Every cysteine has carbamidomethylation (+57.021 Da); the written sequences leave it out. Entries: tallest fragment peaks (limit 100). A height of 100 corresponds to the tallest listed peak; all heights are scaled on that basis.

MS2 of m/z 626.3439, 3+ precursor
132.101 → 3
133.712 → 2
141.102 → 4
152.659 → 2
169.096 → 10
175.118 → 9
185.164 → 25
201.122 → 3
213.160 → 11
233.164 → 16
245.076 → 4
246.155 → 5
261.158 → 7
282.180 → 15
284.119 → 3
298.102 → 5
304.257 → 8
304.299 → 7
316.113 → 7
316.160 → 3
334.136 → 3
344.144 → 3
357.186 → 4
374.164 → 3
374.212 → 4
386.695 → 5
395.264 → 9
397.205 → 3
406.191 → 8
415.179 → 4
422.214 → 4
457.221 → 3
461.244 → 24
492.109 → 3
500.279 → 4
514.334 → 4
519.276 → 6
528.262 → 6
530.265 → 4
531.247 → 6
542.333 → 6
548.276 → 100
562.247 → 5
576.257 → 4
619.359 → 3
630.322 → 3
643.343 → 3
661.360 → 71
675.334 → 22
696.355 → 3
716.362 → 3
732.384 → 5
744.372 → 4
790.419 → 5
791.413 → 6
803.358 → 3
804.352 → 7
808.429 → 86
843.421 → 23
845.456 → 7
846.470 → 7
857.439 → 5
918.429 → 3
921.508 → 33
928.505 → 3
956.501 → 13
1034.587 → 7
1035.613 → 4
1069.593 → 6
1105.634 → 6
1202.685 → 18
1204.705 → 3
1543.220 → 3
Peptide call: IVEDAFPALLFLSSQAR, probability 99%
Elemental formula: C87H137N21O25; Calculated monoisotopic mass: 1876.0094 Da; Mass error: +0.2 ppm; Protein: HEAT repeat-containing protein (TGGT1_216590, S7UM02); Position in protein: 183-199; Residues the ladder does not order: I1-V2, E3-D4
Marked peaks:
141.102	int PA-28
169.096	int PA
175.118	y_1
185.164	a_2
201.122	int LS
213.160	b_2
233.164	int LF-28
245.076	int ED
246.155	y_2
261.158	int LF
282.180	int PAL
298.102	int EDA-18
316.113	int EDA
334.136	int DAF
344.144	int VED
357.186	y_3-17
374.164	int SSQA
374.212	y_3
395.264	int PALL
415.179	int VEDA
457.221	b_4
461.244	y_4
528.262	b_5
530.265	y_5-18
531.247	y_5-17
542.333	int PALLF
548.276	y_5
643.343	y_6-18
661.360	y_6
675.334	b_6
790.419	y_7-18
808.429	y_7
843.421	b_8
921.508	y_8
928.505	a_9
956.501	b_9
1034.587	y_9
1069.593	b_10
1105.634	y_10
1202.685	y_11
Apparently also in the isolation window: IPDAYENLLLNVLSGDK, 3+, precursor 625.33. Ions: b_4 397.205, y_4 406.191, y_5 519.276, y_7 732.384, b_7 803.358

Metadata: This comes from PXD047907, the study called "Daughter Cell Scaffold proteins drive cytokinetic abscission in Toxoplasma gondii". Material from Toxoplasma gondii GT1 was analysed. Conditions of this sample: material: tachyzoites. Protease used: trypsin. MS/MS acquired on Q Exactive.